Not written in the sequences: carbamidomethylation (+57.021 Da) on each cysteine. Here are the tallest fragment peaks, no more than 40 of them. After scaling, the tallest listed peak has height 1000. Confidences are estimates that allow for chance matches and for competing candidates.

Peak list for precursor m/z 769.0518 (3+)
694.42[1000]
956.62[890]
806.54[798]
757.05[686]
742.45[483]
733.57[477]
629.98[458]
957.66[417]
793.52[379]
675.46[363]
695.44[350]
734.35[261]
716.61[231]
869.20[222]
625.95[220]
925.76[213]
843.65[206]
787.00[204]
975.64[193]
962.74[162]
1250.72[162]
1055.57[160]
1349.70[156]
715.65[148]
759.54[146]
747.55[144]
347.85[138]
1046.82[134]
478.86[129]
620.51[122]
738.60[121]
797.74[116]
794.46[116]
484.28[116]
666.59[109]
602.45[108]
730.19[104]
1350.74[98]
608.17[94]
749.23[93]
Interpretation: EILTYINDQCVYVPISYSK
Reliability: 99%
Monoisotopic mass: 2304.1348 Da; Explained intensity: 74%; Bond coverage: 10 of 18; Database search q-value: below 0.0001; Order not shown by the fragments: E1-L3, T4-Y5, Q9-C10, P14-I15, S16-K19
Fragment matches:
mz,ion
347.85,y6²⁺
478.86,y8²⁺
484.28,y4
602.45,b5-H2O
620.51,b5
625.95,b10²⁺
666.59,b11-H2O²⁺
675.46,b11²⁺
694.42,y6
695.44,y6 13C
730.19,y12²⁺
733.57,b6
757.05,b12²⁺
787.00,y13²⁺
793.52,y7
794.46,y7 13C
797.74,b13-H2O²⁺
806.54,b13²⁺
843.65,y14²⁺
956.62,y8
957.66,y8 13C
962.74,b8
975.64,y16²⁺
1055.57,y9
1250.72,b10
1349.70,b11
1350.74,b11 13C

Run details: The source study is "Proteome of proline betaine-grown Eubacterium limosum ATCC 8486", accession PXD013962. Sample: Eubacterium limosum. The sample: strain: ATCC 8486; material: cells; medium: defined medium with 50 mM proline betaine; treatment: growth substrate proline betaine. The enzyme used for digestion was trypsin. MS instrument: Orbitrap Fusion. Low-resolution MS/MS; allow 0.5 m/z on fragment masses.